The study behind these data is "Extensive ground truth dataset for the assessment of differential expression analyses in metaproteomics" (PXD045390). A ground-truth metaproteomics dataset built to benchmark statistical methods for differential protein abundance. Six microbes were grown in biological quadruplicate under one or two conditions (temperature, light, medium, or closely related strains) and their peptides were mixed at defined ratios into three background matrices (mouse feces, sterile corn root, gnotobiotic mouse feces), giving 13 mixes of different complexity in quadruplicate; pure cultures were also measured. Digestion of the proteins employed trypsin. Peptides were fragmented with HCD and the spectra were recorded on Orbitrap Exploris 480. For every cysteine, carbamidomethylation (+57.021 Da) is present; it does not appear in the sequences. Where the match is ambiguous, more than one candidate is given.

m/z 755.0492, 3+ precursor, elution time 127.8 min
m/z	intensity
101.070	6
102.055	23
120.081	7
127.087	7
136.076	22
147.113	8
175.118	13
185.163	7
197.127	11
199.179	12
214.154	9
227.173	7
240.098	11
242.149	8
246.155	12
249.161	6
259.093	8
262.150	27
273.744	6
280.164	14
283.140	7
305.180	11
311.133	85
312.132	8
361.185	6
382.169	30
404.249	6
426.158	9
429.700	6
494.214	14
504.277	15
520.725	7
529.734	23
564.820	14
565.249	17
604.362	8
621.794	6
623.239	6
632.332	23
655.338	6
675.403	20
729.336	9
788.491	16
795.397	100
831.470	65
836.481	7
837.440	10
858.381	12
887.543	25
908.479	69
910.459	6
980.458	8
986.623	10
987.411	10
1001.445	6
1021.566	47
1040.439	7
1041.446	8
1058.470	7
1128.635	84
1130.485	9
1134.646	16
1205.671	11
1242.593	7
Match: QIEADTAEEAALLLYQELSR, probability 0.99
Modified residues: none
Calculated mass: 2262.1380 Da
Bond coverage: 13 of 19
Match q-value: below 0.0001
Source protein: Uncharacterized protein (RL3000, Q1MEY6)
Protein positions: 11-30
Organism: Rhizobium johnstonii
Peaks accounted for:
101.070	6	a1+
102.055	23	imm(E)
120.081	7	none
127.087	7	none
136.076	22	imm(Y)
147.113	8	none
175.118	13	y1+
185.163	7	none
197.127	11	none
199.179	12	none
214.154	9	a2+
227.173	7	none
240.098	11	none
242.149	8	b2+
246.155	12	none
249.161	6	none
259.093	8	none
262.150	27	y2+
273.744	6	none
280.164	14	none
283.140	7	none
305.180	11	none
311.133	85	none
312.132	8	none
361.185	6	none
382.169	30	none
404.249	6	none
426.158	9	none
429.700	6	none
494.214	14	none
504.277	15	y4+
520.725	7	none
529.734	23	none
564.820	14	none
565.249	17	none
604.362	8	none
621.794	6	none
623.239	6	none
632.332	23	y5+
655.338	6	none
675.403	20	none
729.336	9	b7+
788.491	16	none
795.397	100	y6+
831.470	65	none
836.481	7	none
837.440	10	none
858.381	12	b8+
887.543	25	none
908.479	69	y7+
910.459	6	none
980.458	8	none
986.623	10	none
987.411	10	b9+
1001.445	6	none
1021.566	47	y8+
1040.439	7	b10-H2O+
1041.446	8	b10-NH3+
1058.470	7	b10+
1128.635	84	none
1130.485	9	none
1134.646	16	y9+
1205.671	11	y10+
1242.593	7	b12+